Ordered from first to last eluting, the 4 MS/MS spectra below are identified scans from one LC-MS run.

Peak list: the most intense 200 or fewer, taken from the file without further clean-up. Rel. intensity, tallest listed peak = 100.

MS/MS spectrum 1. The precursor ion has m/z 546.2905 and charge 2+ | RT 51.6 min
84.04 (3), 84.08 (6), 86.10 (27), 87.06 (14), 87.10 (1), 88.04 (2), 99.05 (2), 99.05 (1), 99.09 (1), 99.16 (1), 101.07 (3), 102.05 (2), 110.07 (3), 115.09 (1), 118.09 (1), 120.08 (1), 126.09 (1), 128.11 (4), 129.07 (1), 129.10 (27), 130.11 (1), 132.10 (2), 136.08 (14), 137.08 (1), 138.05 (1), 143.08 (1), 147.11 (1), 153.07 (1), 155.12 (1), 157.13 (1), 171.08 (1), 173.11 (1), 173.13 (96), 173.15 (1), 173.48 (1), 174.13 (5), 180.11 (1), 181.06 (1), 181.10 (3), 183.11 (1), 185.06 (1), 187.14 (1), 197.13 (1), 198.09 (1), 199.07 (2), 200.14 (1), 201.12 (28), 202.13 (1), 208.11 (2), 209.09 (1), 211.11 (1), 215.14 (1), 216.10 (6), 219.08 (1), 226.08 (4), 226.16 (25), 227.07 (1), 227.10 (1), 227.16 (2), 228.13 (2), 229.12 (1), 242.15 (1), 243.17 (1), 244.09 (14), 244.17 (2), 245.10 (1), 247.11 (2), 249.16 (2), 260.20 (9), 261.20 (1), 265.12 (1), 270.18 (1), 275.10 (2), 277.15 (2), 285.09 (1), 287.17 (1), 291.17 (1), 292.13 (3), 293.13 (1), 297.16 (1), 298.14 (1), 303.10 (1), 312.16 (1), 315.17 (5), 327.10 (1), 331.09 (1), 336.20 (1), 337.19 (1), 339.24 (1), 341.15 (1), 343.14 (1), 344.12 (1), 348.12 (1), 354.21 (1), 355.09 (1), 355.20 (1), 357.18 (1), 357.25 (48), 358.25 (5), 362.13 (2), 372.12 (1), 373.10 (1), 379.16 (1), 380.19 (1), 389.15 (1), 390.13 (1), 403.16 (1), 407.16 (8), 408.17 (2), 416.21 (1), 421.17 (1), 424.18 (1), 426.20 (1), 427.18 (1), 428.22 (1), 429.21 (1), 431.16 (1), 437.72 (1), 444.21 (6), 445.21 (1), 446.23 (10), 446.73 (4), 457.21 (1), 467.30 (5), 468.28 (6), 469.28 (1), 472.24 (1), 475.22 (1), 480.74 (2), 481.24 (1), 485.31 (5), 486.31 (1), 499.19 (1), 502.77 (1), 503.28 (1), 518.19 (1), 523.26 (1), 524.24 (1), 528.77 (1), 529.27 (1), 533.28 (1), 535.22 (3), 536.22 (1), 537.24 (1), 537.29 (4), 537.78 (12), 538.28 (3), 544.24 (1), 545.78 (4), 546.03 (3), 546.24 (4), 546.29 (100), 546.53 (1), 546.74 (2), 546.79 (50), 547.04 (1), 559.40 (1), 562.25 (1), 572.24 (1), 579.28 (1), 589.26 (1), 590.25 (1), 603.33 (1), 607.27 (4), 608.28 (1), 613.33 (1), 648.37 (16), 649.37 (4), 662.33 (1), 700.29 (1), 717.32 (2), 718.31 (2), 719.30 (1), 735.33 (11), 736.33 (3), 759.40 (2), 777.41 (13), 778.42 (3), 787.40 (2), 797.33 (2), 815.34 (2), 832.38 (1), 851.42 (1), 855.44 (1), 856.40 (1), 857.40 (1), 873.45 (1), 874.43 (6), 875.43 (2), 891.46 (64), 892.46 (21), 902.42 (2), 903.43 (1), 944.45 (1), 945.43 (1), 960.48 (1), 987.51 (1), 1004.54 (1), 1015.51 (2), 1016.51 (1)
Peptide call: SLNEYQPKL 0.99
Organism: Homo sapiens
Peaks accounted for: 132.10 is y1+; 260.20 is y2+; 357.25 is y3+; 485.31 is y4+; 648.37 is y5+; 777.41 is y6+; 891.46 is y7+; 446.23 is y7++; 1004.54 is y8+; 502.77 is y8++; 201.12 is b2+; 315.17 is b3+; 444.21 is b4+; 607.27 is b5+; 735.33 is b6+; 832.38 is b7+; 960.48 is b8+; 480.74 is b8++; 243.17 is y2-NH3+; 339.24 is y3-H2O+; 467.30 is y4-H2O+; 468.28 is y4-NH3+; 759.40 is y6-H2O+; 873.45 is y7-H2O+; 874.43 is y7-NH3+; 437.72 is y7-NH3++; 987.51 is y8-NH3+; 183.11 is b2-H2O+; 297.16 is b3-H2O+; 298.14 is b3-NH3+; 426.20 is b4-H2O+; 427.18 is b4-NH3+; 589.26 is b5-H2O+; 590.25 is b5-NH3+; 717.32 is b6-H2O+; 718.31 is b6-NH3+; 173.13 is a2+; 287.17 is a3+; 416.21 is a4+; 579.28 is a5+; 537.29 is precursor-H2O++; 537.78 is precursor-NH3++; 546.29 is precursor++; 200.14 is int. LN-CO; 216.10 is int. NE-CO; 226.08 is int. NE-H2O; 226.16 is int. PK; 228.13 is int. LN; 244.09 is int. NE; 292.13 is int. YQ; 354.21 is int. QPK; 357.18 is int. LNE; 389.15 is int. NEY-H2O; 403.16 is int. EYQ-H2O; 407.16 is int. NEY; 421.17 is int. EYQ; 535.22 is int. NEYQ; 84.04 is imm(E-H2O); 84.08 is imm(K-NH3); 86.10 is imm(L/I); 87.06 is imm(N); 101.07 is imm(Q); 102.05 is imm(E); 136.08 is imm(Y); 87.10 is imm(L/I) iso1; 137.08 is imm(Y) iso1; 174.13 is a2+ iso1; 202.13 is b2+ iso1; 227.16 is int. PK iso1; 245.10 is int. NE iso1; 261.20 is y2+ iso1; 293.13 is int. YQ iso1; 358.25 is y3+ iso1; 445.21 is b4+ iso1; 446.73 is y7++ iso1; 469.28 is y4-NH3+ iso1; 481.24 is b8++ iso1; 486.31 is y4+ iso1; 503.28 is y8++ iso1; 536.22 is int. NEYQ iso1; 538.28 is precursor-NH3++ iso1; 546.79 is precursor++ iso1; 608.28 is b5+ iso1; 649.37 is y5+ iso1; 719.30 is b6-NH3+ iso1; 736.33 is b6+ iso1; 778.42 is y6+ iso1; 875.43 is y7-NH3+ iso1; 892.46 is y7+ iso1

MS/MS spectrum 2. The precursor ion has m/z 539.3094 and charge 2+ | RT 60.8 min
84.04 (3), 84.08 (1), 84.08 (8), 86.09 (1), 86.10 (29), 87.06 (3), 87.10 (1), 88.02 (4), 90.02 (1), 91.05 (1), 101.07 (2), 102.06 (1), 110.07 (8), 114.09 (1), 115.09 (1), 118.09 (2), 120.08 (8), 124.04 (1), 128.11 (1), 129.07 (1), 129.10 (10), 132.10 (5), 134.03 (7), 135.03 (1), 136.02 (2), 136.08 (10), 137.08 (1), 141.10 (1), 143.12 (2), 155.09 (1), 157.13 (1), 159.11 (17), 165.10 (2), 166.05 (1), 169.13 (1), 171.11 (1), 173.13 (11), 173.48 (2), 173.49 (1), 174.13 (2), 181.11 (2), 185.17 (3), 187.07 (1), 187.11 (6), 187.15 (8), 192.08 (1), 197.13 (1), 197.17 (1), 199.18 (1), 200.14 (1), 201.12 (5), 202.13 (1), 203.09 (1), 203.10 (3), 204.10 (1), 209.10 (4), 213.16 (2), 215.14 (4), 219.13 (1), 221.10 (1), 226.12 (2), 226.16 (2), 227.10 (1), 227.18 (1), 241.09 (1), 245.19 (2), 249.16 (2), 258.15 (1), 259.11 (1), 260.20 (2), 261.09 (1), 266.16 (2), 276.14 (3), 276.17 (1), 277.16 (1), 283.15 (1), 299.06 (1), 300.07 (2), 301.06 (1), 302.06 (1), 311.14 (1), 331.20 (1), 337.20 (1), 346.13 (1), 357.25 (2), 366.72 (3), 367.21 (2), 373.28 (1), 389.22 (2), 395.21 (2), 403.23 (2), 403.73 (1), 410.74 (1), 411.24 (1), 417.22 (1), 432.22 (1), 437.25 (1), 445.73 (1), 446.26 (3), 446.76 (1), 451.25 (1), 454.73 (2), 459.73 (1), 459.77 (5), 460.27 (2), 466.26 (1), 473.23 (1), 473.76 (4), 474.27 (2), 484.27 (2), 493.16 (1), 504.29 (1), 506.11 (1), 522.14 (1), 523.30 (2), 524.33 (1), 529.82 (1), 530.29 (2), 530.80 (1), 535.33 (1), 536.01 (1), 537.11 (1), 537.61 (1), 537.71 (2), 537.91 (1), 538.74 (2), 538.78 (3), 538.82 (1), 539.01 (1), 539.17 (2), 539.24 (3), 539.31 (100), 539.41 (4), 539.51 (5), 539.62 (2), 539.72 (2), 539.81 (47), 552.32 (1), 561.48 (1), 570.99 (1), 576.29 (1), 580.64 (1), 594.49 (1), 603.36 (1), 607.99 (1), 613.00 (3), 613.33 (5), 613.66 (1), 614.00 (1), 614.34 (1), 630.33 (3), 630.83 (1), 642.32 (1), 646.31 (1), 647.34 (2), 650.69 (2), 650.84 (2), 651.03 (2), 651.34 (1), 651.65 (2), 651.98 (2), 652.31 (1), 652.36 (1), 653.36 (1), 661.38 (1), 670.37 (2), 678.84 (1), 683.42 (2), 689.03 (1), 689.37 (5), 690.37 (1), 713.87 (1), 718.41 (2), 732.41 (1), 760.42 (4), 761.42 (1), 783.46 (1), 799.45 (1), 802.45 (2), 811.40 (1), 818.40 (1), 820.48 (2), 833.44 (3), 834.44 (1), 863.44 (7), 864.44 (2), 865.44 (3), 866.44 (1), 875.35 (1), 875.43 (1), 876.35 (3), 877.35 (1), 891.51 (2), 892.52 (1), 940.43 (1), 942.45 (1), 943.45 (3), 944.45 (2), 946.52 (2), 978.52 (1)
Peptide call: SVAHKFYLL 0.99
Organism: Homo sapiens
Peaks accounted for: 132.10 is y1+; 245.19 is y2+; 683.42 is y5+; 820.48 is y6+; 410.74 is y6++; 891.51 is y7+; 446.26 is y7++; 187.11 is b2+; 258.15 is b3+; 395.21 is b4+; 523.30 is b5+; 670.37 is b6+; 833.44 is b7+; 417.22 is b7++; 946.52 is b8+; 473.76 is b8++; 114.09 is y1-H2O+; 227.18 is y2-H2O+; 652.36 is b6-H2O+; 159.11 is a2+; 367.21 is a4+; 539.31 is precursor++; 337.20 is int. AHK; 484.27 is int. AHKF; 552.32 is int. KFYL; 576.29 is int. HKFY; 84.08 is imm(K-NH3); 86.10 is imm(L/I); 110.07 is imm(H); 120.08 is imm(F); 136.08 is imm(Y); 87.10 is imm(L/I) iso1; 137.08 is imm(Y) iso1; 411.24 is y6++ iso1; 446.76 is y7++ iso1; 474.27 is b8++ iso1; 653.36 is b6-H2O+ iso1; 834.44 is b7+ iso1; 892.52 is y7+ iso1
Further peaks fit a co-eluting peptide: VLM(ox)TEDIKL, 2+, precursor 539.30. Ions: 213.16 is b2+; 260.20 is y2+; 373.28 is y3+; 718.41 is y6+; 818.40 is b7+; 865.44 is y7+; 978.52 is y8+

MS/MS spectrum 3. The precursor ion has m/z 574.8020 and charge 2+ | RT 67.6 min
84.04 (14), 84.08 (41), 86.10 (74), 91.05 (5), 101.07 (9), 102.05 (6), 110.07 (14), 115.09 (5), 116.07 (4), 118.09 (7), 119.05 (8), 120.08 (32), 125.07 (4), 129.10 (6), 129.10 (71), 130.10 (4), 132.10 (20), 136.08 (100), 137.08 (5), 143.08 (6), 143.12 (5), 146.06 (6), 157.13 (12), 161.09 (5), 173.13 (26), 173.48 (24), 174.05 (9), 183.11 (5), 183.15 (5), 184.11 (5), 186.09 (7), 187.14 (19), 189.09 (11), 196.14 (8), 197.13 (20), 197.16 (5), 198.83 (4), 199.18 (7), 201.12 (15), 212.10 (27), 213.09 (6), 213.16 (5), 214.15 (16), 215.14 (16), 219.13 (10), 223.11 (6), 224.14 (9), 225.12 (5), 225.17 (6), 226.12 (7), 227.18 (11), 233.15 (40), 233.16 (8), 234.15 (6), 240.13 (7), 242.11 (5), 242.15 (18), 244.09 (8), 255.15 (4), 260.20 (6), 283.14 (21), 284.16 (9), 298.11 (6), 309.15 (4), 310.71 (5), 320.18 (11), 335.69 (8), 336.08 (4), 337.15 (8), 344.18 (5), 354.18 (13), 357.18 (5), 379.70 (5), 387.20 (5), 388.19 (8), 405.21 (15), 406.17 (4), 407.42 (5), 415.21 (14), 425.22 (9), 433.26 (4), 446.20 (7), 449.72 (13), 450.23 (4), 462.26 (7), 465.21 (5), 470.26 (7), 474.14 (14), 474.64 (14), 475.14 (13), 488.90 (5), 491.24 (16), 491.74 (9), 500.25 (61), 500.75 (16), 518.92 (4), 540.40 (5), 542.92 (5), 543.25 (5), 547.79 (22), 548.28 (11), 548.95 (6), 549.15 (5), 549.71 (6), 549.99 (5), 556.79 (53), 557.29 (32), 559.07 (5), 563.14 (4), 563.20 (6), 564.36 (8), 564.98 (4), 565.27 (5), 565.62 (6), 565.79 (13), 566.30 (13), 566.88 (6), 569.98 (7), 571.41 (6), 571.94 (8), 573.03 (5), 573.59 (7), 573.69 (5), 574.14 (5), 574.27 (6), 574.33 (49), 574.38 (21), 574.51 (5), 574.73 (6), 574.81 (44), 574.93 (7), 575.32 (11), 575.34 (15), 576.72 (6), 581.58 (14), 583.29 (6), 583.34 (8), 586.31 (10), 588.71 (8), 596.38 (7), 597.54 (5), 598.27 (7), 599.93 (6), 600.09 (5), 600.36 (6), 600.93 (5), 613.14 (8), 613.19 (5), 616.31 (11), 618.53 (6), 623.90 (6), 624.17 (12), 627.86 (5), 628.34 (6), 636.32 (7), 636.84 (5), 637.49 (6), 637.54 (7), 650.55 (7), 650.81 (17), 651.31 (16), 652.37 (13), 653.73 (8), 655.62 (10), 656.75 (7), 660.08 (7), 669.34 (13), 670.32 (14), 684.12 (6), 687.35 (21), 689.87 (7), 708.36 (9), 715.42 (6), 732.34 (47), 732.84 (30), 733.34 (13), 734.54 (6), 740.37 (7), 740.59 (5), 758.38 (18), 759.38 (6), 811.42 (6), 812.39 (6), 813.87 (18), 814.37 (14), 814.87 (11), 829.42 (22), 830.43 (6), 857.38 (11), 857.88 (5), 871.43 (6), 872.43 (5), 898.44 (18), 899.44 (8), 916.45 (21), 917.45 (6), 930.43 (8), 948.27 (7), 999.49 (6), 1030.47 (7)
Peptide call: QLYPNAAASTL 0.99
Organism: Homo sapiens
Peaks accounted for: 132.10 is y1+; 233.15 is y2+; 320.18 is y3+; 462.26 is y5+; 242.15 is b2+; 405.21 is b3+; 616.31 is b5+; 687.35 is b6+; 758.38 is b7+; 829.42 is b8+; 916.45 is b9+; 215.14 is y2-H2O+; 224.14 is b2-H2O+; 225.12 is b2-NH3+; 387.20 is b3-H2O+; 388.19 is b3-NH3+; 669.34 is b6-H2O+; 670.32 is b6-NH3+; 740.37 is b7-H2O+; 811.42 is b8-H2O+; 812.39 is b8-NH3+; 898.44 is b9-H2O+; 999.49 is b10-H2O+; 101.07 is a1+; 214.15 is a2+; 565.79 is precursor-H2O++; 283.14 is int. PNA; 354.18 is int. PNAA; 425.22 is int. PNAAA; 446.20 is int. YPNA; 84.04 is imm(Q-NH3); 86.10 is imm(L/I); 136.08 is imm(Y); 137.08 is imm(Y) iso1; 234.15 is y2+ iso1; 566.30 is precursor-H2O++ iso1; 830.43 is b8+ iso1; 917.45 is b9+ iso1

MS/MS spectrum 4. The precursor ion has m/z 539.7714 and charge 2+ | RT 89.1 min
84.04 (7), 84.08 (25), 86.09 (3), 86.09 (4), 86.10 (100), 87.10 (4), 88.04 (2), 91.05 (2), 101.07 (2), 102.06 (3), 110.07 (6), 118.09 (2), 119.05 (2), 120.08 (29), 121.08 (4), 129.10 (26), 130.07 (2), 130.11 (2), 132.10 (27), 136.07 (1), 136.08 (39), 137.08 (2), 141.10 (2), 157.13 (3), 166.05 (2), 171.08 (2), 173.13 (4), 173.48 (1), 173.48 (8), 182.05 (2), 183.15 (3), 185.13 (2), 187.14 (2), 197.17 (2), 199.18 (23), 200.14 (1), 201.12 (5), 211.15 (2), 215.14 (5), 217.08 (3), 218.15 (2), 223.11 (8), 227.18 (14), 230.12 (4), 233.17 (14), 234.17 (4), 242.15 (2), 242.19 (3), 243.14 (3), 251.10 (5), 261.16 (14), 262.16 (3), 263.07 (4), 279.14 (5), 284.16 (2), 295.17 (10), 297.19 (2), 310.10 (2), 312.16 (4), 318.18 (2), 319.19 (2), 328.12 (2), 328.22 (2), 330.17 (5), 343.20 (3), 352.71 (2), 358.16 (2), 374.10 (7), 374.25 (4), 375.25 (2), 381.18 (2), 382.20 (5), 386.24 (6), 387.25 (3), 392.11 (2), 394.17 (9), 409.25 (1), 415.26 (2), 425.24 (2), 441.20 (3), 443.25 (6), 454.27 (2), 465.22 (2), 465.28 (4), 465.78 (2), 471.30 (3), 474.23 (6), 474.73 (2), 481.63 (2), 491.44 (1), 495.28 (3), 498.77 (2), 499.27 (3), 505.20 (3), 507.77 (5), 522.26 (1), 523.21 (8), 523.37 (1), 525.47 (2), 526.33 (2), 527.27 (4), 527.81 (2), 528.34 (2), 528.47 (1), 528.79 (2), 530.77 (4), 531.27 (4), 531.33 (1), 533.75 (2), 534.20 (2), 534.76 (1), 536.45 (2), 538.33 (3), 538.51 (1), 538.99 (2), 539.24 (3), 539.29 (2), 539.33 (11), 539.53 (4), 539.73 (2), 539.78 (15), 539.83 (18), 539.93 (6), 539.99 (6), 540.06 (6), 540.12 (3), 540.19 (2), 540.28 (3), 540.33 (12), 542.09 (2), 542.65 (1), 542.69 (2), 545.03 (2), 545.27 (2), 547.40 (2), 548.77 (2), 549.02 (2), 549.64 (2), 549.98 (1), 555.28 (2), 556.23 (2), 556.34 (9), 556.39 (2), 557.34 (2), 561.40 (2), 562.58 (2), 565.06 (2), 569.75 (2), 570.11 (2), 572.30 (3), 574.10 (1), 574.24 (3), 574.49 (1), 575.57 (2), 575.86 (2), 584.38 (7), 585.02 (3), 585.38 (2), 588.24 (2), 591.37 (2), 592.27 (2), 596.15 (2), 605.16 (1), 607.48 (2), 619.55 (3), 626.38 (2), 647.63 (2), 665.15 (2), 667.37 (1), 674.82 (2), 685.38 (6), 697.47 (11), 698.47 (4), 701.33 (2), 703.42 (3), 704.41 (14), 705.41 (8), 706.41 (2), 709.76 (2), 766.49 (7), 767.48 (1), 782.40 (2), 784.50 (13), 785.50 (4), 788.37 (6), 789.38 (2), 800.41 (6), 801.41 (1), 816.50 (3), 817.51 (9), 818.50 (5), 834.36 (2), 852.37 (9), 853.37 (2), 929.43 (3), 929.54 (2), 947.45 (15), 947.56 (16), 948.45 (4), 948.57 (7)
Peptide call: LLTDIEDM(ox)L 0.99
Organism: Homo sapiens
Peaks accounted for: 132.10 is y1+; 279.14 is y2+; 394.17 is y3+; 523.21 is y4+; 852.37 is y7+; 227.18 is b2+; 328.22 is b3+; 443.25 is b4+; 556.34 is b5+; 685.38 is b6+; 800.41 is b7+; 947.45 is b8+; 215.14 is y2-CH4SO+; 330.17 is y3-CH4SO+; 505.20 is y4-H2O+; 572.30 is y5-CH4SO+; 788.37 is y7-CH4SO+; 834.36 is y7-H2O+; 425.24 is b4-H2O+; 667.37 is b6-H2O+; 782.40 is b7-H2O+; 929.43 is b8-H2O+; 199.18 is a2+; 415.26 is a4+; 528.34 is a5+; 507.77 is precursor-CH4SO++; 530.77 is precursor-H2O++; 539.78 is precursor++; 358.16 is int. DIE; 374.10 is int. EDM(ox)-H2O; 392.11 is int. EDM(ox); 84.04 is imm(E-H2O); 86.10 is imm(L/I); 88.04 is imm(D); 102.06 is imm(E); 87.10 is imm(L/I) iso1; 531.27 is precursor-H2O++ iso1; 557.34 is b5+ iso1; 789.38 is y7-CH4SO+ iso1; 801.41 is b7+ iso1; 853.37 is y7+ iso1; 948.45 is b8+ iso1
Further peaks fit a co-eluting peptide: KLTQILSYL, 2+, precursor 539.83. Ions: 242.19 is b2+; 295.17 is y2+; 382.20 is y3+; 471.30 is b4+; 495.28 is y4+; 584.38 is b5+; 697.47 is b6+; 784.50 is b7+; 947.56 is b8+

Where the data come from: Species sampled: Homo sapiens. The sample: run type: fraction series; strain: SK-N-MC expressing HLA-A*02:01; material: cells; health: Ewing sarcoma; treatment: interferon gamma; dose: 100 IU/mL; time: 24 h; extract: HLA class I peptides (bb7.2 immunoprecipitation); fraction: 7. Was there a digestion step? No, the peptides were measured without protease treatment. Peptides were fragmented with HCD and the spectra were recorded on Orbitrap Fusion.